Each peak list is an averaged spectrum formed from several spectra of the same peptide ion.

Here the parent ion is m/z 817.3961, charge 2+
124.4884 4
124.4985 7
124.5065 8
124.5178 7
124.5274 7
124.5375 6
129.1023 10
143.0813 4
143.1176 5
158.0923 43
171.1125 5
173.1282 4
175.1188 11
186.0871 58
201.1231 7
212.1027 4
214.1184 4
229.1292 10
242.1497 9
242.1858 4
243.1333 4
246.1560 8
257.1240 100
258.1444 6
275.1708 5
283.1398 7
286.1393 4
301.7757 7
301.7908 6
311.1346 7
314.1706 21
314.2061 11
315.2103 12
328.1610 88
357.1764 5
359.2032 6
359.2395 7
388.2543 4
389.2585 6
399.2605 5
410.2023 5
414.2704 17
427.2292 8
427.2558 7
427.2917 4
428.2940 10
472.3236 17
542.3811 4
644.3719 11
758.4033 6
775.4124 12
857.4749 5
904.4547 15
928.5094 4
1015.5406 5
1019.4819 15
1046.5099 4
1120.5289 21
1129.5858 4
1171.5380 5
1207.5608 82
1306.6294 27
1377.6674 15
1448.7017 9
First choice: [+57.0215]-GAAAVSTDEMGDIIAR
Estimated probability: 0.99
Modified residues: carbamidomethylation on the N-terminus | Cleavages seen: 13 of 15 | Protein: 3-isopropylmalate dehydrogenase (leuB, P30125) | Protein positions: 342-357
Marked peaks: y1 = 175.1188, y2 = 246.1560, y3 = 359.2395, y4 = 472.3236, y6 = 644.3719, y7 = 775.4124, y8 = 904.4547, y9 = 1019.4819, y10 = 1120.5289, y11 = 1207.5608, y12 = 1306.6294, y13 = 1377.6674, y14 = 1448.7017, b2 = 186.0871, b3 = 257.1240, b4 = 328.1610, b5 = 427.2292, a2 = 158.0923, a3 = 229.1292, AA internal = 143.0813, AV-CO internal = 143.1176, AV internal = 171.1125, AAA internal = 214.1184, AAV internal = 242.1497, AVS internal = 258.1444, GDI internal = 286.1393

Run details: The sample was prepared from Escherichia coli. MS2 fragmentation method: HCD.